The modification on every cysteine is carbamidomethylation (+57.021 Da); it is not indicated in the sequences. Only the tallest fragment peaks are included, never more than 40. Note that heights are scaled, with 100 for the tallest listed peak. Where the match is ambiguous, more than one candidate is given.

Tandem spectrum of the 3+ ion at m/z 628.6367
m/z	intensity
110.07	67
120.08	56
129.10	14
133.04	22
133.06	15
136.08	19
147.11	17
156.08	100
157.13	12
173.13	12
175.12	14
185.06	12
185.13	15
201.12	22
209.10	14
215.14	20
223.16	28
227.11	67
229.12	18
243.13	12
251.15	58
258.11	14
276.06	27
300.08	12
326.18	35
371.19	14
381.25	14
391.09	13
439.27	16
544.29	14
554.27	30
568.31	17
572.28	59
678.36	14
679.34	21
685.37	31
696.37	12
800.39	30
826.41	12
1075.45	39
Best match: HLSSFLDCDLQELVAH, probability 99%
Modified residues: only the fixed ones
Calculated monoisotopic mass: 1882.8883 Da
Mass error: -0.0 ppm
Bonds covered: 11 of 15
Marked peaks:
  110.07 imm H
  120.08 imm F
  133.04 imm C(cam)
  156.08 y(1)
  173.13 internal LS-CO
  201.12 internal LS
  209.10 y(2)-H2O
  215.14 internal EL-CO
  223.16 a(2)
  227.11 y(2)
  229.12 internal LD
  243.13 internal EL
  251.15 b(2)
  258.11 internal QE
  276.06 internal DC
  326.18 y(3)
  371.19 internal LQE
  391.09 internal DCD
  439.27 y(4)
  544.29 a(5)
  554.27 b(5)-H2O
  568.31 y(5)
  572.28 b(5)
  678.36 y(6)-H2O
  679.34 y(6)-NH3
  685.37 b(6)
  696.37 y(6)
  800.39 b(7)
  1075.45 b(9)

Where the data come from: Species in the dataset: Spodoptera frugiperda and Trichoplusia ni. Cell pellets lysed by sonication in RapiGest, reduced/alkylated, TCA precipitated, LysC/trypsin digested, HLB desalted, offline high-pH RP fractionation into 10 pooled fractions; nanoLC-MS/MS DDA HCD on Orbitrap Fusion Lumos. Recorded for this sample: strain: Sf21; material: cells; extract: tryptic peptides, high pH reversed-phase prefractionated; method: MaxQuant Andromeda peak list, HCD FTMS. Digestion of the proteins employed trypsin. Processing: isotope clusters collapsed and converted to charge 1; other peaks left as measured.